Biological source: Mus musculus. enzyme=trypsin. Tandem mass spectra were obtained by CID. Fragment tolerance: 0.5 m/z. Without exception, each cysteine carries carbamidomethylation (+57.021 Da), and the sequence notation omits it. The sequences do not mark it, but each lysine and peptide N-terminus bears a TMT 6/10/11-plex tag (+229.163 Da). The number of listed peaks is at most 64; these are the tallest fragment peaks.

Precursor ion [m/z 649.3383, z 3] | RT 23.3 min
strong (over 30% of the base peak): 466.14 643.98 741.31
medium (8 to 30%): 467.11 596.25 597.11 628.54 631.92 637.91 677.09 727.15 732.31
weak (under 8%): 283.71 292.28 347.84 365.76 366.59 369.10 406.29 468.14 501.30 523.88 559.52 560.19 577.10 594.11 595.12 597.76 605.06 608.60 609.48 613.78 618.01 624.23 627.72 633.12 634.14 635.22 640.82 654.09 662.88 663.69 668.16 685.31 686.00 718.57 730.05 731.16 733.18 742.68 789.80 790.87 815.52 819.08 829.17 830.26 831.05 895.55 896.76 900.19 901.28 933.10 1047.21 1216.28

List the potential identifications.
SPSTQVANNSHQPPPR (prob. 0.99)

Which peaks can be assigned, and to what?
[(369.10, "y3"), (466.14, "y4"), (501.30, "b3"), (577.10, "y5-NH3"), (594.11, "y5"), (643.98, "prec-NH3+++"), (677.09, "b11++"), (731.16, "y6"), (732.31, "b12-NH3++ or b12-H2O++"), (741.31, "b12++")]